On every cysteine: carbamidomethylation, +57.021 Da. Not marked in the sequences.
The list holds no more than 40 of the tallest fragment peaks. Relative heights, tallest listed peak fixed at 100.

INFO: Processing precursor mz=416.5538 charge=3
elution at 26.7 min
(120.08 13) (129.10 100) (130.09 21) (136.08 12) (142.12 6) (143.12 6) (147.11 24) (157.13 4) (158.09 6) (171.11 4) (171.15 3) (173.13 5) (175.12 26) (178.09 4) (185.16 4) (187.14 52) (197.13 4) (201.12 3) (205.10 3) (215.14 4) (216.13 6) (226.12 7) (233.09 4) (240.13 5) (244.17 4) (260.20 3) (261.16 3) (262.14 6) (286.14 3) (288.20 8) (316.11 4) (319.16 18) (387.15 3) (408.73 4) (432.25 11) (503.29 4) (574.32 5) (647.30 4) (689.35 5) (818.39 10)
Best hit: TISKEDAALGDK, probability 99%
Mods: none | Molecular formula: C52H90N14O21 | Theoretical neutral mass: 1246.6405 Da | Precursor mass error: -0.7 ppm | Observed mass: 1246.640 Da | Stretches of unproven order: T1-I2, S3-K4
Peak labels:
(120.08 13) [unknown] (129.10 100) [y1-H2O] (130.09 21) [y1-NH3] (136.08 12) [unknown] (142.12 6) [unknown] (143.12 6) [unknown] (147.11 24) [y1] (157.13 4) [unknown] (158.09 6) [unknown] (171.11 4) [unknown] (171.15 3) [unknown] (173.13 5) [unknown] (175.12 26) [unknown] (178.09 4) [unknown] (185.16 4) [unknown] (187.14 52) [a2] (197.13 4) [b2-H2O] (201.12 3) [unknown] (205.10 3) [unknown] (215.14 4) [b2] (216.13 6) [unknown] (226.12 7) [unknown] (233.09 4) [unknown] (240.13 5) [unknown] (244.17 4) [unknown] (260.20 3) [unknown] (261.16 3) [unknown] (262.14 6) [y2] (286.14 3) [unknown] (288.20 8) [unknown] (316.11 4) [internal EDA] (319.16 18) [y3] (387.15 3) [internal EDAA] (408.73 4) [unknown] (432.25 11) [y4] (503.29 4) [y5] (574.32 5) [y6] (647.30 4) [unknown] (689.35 5) [y7] (818.39 10) [y8]

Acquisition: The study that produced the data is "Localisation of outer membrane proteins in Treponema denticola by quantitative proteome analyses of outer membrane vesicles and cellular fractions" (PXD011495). Source species: Treponema denticola ATCC 35405. Experimental condition: strain: ATCC 35405. Protein cleavage by trypsin. Acquisition was done on Q Exactive.